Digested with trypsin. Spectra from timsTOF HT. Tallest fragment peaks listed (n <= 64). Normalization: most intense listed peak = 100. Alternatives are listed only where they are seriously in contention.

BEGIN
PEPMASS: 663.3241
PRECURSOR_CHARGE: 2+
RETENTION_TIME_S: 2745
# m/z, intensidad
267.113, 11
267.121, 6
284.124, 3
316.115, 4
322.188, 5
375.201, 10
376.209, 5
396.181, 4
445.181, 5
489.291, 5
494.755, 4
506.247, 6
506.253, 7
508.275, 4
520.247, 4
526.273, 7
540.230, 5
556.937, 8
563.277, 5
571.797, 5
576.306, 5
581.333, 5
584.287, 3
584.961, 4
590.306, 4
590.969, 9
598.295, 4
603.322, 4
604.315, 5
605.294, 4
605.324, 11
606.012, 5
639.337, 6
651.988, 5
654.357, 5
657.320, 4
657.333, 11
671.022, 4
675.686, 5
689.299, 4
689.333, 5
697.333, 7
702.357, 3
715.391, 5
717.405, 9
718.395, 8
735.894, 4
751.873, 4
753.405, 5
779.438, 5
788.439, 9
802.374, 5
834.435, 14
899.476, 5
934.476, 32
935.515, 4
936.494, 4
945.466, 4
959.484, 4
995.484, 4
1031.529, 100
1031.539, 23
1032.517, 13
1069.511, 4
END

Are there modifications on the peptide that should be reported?
Modifications to report: none.

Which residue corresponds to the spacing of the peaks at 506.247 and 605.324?
The match is valine (V): gap 99.077, residue mass 99.068.

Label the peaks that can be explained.
375.201 (y(3)) | 506.247 (y(4)) | 605.324 (y(5)) | 718.395 (y(6)) | 934.476 (y(8)) | 1031.529 (y(9)) | 802.374 (b(7)-H2O) | 267.113 (a(2)) | 657.333 (int. PTDLVM)

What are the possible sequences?
MYPTDLVMPMK
Estimated confidence: 0.99
Probable second peptide in the scan: AFHIDEALNGMAIDKWR/3 at m/z 663.00, with 489.291 (y(3)) | 584.287 (b(5)) | 717.405 (y(5)) | 788.439 (y(6))